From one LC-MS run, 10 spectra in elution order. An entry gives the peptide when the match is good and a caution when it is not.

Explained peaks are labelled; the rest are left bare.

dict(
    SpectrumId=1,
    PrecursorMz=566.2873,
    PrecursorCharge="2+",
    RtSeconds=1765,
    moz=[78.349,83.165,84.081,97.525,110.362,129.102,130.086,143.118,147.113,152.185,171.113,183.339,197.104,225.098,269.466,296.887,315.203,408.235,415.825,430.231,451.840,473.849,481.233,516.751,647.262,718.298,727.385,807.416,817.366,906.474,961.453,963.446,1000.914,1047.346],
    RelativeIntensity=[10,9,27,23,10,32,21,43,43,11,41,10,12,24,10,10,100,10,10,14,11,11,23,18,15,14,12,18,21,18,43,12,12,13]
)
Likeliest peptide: unassigned

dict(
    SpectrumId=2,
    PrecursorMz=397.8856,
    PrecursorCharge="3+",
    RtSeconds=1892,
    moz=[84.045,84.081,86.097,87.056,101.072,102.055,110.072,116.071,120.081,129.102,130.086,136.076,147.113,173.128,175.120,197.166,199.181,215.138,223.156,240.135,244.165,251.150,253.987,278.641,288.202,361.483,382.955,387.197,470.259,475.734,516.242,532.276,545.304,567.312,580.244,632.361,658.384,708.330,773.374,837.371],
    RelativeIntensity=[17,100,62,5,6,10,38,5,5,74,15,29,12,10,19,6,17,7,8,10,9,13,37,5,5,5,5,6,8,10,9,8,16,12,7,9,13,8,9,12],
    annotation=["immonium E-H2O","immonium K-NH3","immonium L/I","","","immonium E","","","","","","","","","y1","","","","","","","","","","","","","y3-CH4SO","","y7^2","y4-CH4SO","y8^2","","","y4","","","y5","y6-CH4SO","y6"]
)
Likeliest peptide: KLIEKEM(ox)ER (fairly high, 95%)

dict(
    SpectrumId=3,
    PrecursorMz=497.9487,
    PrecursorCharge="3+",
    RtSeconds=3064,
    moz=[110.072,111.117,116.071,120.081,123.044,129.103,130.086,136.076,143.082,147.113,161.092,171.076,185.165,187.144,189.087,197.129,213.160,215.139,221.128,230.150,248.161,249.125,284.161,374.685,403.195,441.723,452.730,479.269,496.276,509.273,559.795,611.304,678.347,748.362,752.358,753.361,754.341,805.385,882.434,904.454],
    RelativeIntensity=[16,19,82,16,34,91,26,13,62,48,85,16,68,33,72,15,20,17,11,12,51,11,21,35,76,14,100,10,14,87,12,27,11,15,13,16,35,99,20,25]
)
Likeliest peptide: none found

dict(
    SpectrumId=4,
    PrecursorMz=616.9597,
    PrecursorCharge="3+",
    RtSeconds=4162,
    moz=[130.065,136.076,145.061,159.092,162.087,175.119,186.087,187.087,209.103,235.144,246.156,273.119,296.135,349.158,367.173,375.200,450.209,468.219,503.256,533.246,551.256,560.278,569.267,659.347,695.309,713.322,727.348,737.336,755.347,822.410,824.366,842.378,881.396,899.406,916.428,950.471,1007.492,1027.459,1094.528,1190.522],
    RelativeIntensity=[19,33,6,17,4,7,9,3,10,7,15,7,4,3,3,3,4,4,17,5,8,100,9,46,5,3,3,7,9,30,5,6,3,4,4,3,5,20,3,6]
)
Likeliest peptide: no confident match

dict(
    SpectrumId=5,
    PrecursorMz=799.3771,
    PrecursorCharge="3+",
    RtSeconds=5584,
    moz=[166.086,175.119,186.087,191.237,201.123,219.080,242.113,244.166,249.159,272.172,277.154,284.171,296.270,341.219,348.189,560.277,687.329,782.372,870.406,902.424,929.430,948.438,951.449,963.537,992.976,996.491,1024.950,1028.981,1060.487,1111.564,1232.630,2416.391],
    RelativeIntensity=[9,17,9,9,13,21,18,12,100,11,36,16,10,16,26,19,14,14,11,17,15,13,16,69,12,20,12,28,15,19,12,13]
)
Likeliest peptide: unassigned

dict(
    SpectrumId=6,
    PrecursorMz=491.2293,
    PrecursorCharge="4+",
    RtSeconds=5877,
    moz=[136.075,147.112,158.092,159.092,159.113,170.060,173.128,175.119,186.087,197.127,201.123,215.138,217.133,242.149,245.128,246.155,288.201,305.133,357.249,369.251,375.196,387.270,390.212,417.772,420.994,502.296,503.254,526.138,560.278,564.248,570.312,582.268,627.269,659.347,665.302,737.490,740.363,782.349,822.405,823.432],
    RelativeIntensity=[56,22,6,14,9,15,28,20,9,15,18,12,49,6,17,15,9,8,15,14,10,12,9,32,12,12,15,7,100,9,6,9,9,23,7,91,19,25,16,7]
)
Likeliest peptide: no peptide assigned

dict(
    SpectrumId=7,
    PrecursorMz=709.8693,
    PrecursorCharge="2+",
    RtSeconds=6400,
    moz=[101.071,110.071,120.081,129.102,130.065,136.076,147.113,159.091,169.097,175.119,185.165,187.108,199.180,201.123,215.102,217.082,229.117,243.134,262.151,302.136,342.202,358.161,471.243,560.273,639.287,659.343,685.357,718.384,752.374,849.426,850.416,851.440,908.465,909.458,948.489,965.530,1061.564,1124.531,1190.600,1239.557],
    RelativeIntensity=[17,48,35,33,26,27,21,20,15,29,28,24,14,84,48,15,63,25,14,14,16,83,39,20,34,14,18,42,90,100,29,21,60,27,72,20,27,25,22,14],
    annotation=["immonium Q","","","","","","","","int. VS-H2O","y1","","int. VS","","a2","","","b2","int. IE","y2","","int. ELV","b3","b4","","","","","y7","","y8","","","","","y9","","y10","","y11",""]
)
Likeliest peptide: DIELVMTQAGVSR (fairly high, 90%)

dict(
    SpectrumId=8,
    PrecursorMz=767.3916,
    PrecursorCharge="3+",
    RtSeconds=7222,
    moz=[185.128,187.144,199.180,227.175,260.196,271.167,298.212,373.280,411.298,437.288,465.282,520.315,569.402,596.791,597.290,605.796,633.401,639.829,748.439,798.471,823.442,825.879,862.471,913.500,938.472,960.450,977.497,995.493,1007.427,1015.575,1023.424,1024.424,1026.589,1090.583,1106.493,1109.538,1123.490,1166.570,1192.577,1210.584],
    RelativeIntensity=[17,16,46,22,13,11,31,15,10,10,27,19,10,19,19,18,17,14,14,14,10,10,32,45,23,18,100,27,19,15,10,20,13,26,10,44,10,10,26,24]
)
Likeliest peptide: unassigned

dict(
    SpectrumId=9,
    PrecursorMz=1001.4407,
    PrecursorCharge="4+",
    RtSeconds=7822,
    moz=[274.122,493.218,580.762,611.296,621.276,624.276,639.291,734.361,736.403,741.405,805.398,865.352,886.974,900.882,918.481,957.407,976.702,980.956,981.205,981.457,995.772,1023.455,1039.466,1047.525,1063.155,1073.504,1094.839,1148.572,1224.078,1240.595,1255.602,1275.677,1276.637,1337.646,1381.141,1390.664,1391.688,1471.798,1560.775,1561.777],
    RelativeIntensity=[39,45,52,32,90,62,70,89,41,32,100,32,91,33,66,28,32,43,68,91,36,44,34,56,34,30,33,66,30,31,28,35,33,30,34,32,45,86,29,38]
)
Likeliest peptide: unidentified

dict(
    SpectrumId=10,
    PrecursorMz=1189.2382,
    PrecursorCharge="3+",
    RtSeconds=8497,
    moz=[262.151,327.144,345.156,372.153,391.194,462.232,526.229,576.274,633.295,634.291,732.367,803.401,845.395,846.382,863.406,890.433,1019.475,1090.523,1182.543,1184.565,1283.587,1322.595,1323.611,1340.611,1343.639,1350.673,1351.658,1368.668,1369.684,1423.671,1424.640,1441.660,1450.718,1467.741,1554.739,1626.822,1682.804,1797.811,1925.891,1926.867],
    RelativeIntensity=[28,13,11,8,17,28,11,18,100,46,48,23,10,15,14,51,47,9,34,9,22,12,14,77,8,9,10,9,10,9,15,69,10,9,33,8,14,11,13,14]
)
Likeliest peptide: none found

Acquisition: The analysed material came from Arabidopsis thaliana. The study asks which proteins are near the Arabidopsis FRIENDLY (FMT) protein during translation, using TurboID proximity labelling. Seedlings expressing Turbo-FMT or the Turbo-YFP control were labelled with biotin, with or without prior cycloheximide to block translation. Biotinylated proteins were purified and identified by LC-MS/MS. Sample conditions: material: seedlings; time: 8 days growth, 6 h biotin labelling; medium: liquid medium; extract: streptavidin-purified biotinylated proteins, on-bead trypsin digest. Enzymatic digestion was performed using trypsin. Analysis was carried out on Q Exactive Plus.